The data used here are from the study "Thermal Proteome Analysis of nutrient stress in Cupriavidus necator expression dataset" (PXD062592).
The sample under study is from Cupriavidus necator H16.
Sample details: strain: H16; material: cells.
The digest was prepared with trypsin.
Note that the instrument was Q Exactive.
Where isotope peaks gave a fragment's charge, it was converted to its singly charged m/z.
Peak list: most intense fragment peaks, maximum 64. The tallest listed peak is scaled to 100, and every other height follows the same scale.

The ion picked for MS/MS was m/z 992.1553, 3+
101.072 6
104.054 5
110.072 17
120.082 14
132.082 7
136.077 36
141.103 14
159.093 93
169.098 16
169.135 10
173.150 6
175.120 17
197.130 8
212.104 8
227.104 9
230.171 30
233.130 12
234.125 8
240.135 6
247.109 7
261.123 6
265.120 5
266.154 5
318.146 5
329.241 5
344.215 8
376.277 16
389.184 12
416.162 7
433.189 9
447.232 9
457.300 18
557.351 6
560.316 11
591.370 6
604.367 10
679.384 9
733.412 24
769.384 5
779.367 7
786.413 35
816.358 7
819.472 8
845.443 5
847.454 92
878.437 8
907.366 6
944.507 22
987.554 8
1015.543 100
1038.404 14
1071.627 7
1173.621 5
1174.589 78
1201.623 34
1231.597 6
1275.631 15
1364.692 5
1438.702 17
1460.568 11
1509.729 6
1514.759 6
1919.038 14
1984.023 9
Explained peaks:
- 175.120: y1 +R
- 447.232: y4 +SQG
- 560.316: y5 +I
- 786.413: y7 +PE
- 1174.589: y10 +PYQ
- 1275.631: y11 +T
- 1438.702: y12 +Y
- 1509.729: y13 +A
- 344.215: b1 +(tmt)-N
- 457.300: b2 +I
- 604.367: b3 +F
- 733.412: b4 +E
- 847.454: b5 +N
- 944.507: b6 +P
- 1015.543: b7 +A
- 1201.623: b8 +W
- 1364.692: b9 +Y
- 769.384: y7-NH3
- 987.554: a7
- 141.103: internal PA-CO
- 169.098: internal PA
- 212.104: internal NP
- 227.104: internal PE
- 233.130: internal PY-CO
- 247.109: internal YT-H2O
- 261.123: internal PY
- 265.120: internal YT
- 389.184: internal PYQ
- 101.072: Imm-Q
- 120.082: Imm-F
- 136.077: Imm-Y
- 159.093: Imm-W
- 230.171: cleaved tag
Candidate: (tmt)-NIFENPAWYTAYTPYQPEISQGR (near certain, 99%)
Formula: C135[13C]4H197N32[15N]O40
Calculated monoisotopic mass: 2973.4500 Da
Share of listed intensity explained: 76%
Protein: Glycine dehydrogenase (decarboxylating) (gcvP, Q0K5P3)
Taxon: Cupriavidus necator
Observed mass: 2973.444 Da
Residues whose order the peaks leave open: P14-Q16, P17-E18, S20-G22